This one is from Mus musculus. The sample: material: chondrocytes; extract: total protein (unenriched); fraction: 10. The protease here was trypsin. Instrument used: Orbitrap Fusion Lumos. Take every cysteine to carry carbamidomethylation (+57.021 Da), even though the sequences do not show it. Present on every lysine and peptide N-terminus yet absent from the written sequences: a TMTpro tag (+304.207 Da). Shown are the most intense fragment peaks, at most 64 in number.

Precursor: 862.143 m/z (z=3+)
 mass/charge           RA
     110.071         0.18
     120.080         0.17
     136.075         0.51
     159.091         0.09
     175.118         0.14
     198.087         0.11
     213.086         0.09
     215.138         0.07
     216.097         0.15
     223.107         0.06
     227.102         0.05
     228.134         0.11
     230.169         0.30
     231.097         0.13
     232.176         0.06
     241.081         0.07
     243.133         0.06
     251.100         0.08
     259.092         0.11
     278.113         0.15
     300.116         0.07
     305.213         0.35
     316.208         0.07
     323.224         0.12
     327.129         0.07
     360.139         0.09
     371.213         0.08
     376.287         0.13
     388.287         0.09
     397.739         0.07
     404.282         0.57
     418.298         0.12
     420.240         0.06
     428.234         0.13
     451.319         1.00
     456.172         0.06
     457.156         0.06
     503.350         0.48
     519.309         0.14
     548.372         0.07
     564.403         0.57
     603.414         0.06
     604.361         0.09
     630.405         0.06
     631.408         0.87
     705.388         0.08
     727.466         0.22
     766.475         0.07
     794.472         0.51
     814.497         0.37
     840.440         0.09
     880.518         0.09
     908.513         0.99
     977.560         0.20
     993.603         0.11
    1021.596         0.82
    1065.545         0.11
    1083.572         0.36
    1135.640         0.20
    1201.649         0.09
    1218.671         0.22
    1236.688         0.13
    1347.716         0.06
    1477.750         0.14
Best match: VVQYNINTEELYSYLK
Confidence: very high
Formula: C107[13C]14H188N22[15N]4O35
Monoisotopic mass: 2583.4082 Da
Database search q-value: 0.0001
From protein: Actin-related protein 10 (Actr10, Q9QZB7)
Residues: 54-69
Protein's organism: Mus musculus
Peaks accounted for:
y1	451.32
y2	564.40
y3	727.47
y4	814.50
y5	977.56
b1	404.28
b2	503.35
b3	631.41
b4	794.47
b5	908.51
b6	1021.60
b7	1135.64
b8	1236.69
b8-H2O	1218.67
b9-H2O	1347.72
b10-NH3	1477.75
a1	376.29
a3	603.41
a4	766.48
a5	880.52
a6	993.60
int(NT-H2O)	198.09
int(TE-H2O)	213.09
int(EL-CO)	215.14
int(NT)	216.10
int(YS-CO)	223.11
int(VQ)	228.13
int(TE)	231.10
int(EE-H2O)	241.08
int(EL)	243.13
int(YS)	251.10
int(EE)	259.09
int(YN)	278.11
int(TEE)	360.14
immonium Y	136.08
intact tag	305.21